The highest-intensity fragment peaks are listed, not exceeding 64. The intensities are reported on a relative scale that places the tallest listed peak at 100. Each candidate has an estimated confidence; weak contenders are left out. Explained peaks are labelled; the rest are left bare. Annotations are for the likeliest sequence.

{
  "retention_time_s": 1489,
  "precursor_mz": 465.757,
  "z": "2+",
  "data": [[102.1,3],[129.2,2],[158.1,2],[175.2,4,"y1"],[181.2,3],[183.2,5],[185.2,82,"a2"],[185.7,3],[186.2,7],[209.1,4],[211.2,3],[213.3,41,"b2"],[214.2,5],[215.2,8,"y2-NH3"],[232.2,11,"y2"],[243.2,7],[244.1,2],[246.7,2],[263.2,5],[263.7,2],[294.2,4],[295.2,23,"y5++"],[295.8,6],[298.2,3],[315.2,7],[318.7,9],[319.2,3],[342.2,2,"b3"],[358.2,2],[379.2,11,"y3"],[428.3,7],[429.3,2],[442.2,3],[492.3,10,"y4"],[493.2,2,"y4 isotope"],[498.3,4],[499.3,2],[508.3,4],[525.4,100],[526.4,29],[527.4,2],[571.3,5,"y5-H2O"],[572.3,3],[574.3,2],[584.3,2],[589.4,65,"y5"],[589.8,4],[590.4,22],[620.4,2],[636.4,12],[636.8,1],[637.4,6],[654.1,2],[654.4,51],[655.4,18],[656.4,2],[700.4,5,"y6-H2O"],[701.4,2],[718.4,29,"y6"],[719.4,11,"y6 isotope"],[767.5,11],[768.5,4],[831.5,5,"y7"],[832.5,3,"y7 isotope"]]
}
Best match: VLEPLM(ox)GR (high)
Modifications: oxidation on M6
Elemental formula: C40H71N11O12S
Theoretical neutral mass: 929.5004 Da
Matched intensity: 45%
Backbone bonds with an ion: 7 of 7

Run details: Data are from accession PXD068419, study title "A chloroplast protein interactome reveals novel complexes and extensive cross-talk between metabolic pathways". The sample is from Chlamydomonas reinhardtii. The sample: material: cells; genotype: expressing Venus-3xFLAG-tagged chloroplast protein; treatment: anti-FLAG affinity purification; medium: TP medium, air bubbling, 150 umol photons m-2 s-1 light; extract: FLAG pull-down eluate, in-gel tryptic digest. Proteolysis was carried out with trypsin. Acquired on Orbitrap Fusion Lumos. Fragment masses are of low resolution, good to about 0.5 m/z.